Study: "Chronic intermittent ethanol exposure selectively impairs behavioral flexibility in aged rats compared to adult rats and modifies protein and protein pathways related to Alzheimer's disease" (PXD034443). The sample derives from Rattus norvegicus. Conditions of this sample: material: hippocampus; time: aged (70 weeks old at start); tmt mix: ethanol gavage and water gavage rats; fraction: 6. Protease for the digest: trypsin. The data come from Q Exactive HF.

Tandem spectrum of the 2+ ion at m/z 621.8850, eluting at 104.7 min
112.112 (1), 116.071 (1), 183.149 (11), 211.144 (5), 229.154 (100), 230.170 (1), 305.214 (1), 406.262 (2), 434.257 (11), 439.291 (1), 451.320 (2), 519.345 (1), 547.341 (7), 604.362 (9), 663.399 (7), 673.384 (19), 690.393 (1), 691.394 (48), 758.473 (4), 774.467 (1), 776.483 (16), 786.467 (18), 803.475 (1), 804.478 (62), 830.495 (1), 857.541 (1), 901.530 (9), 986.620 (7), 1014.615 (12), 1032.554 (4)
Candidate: (+304.21)-ELGSLPLPL 0.99
Formula: C52[13C]7H100N10[15N]2O16
Monoisotopic mass: 1241.7556 Da
Mass error: -0.1 ppm
Bond coverage: 7 of 8
Taxon: Rattus norvegicus
Peptide ends: one end was not made by the enzyme
Ion assignments:
229.154	y2
439.291	y4
434.257	b1
547.341	b2
604.362	b3
691.394	b4
804.478	b5
901.530	b6
1014.615	b7
211.144	y2-H2O
673.384	b4-H2O
786.467	b5-H2O
406.262	a1
519.345	a2
663.399	a4
776.483	a5
986.620	a7
305.214	cleaved tag